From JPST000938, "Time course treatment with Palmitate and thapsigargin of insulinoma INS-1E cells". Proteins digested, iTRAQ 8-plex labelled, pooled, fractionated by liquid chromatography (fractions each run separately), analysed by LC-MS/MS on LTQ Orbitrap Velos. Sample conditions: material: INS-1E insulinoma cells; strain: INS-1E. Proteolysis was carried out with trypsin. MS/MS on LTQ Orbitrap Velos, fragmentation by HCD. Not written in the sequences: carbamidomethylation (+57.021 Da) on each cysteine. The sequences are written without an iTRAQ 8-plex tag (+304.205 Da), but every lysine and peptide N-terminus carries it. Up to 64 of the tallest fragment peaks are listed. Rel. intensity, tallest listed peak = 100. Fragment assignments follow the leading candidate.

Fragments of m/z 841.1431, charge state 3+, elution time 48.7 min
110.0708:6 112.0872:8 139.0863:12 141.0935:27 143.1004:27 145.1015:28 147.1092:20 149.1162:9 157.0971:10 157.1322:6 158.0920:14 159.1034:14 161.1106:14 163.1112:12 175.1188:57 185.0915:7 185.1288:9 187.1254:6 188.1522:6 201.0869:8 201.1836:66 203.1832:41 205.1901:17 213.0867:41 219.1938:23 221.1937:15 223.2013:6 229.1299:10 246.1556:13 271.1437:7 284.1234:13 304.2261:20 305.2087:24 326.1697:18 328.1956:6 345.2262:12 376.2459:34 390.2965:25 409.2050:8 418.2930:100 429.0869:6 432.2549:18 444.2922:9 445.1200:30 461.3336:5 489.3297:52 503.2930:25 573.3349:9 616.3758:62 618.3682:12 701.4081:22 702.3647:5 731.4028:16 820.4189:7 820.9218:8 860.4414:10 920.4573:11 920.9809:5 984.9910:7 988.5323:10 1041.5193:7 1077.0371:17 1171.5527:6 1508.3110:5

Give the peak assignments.
175.1188 [y1] | 246.1556 [y2] | 345.2262 [y3] | 432.2549 [y4] | 503.2930 [y5] | 616.3758 [y6] | 731.4028 [y7] | 860.4414 [y8] | 418.2930 [b1] | 489.3297 [b2] | 701.4081 [b4] | 158.0920 [y1-NH3] | 229.1299 [y2-NH3] | 328.1956 [y3-NH3] | 390.2965 [a1] | 461.3336 [a2] | 284.1234 [internal APD] | 326.1697 [internal PDL] | 112.0872 [immonium R-NH3] | 305.2087 [whole tag]

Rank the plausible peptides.
- IAPDLTAQDKEDIASVAR (prob. 99%)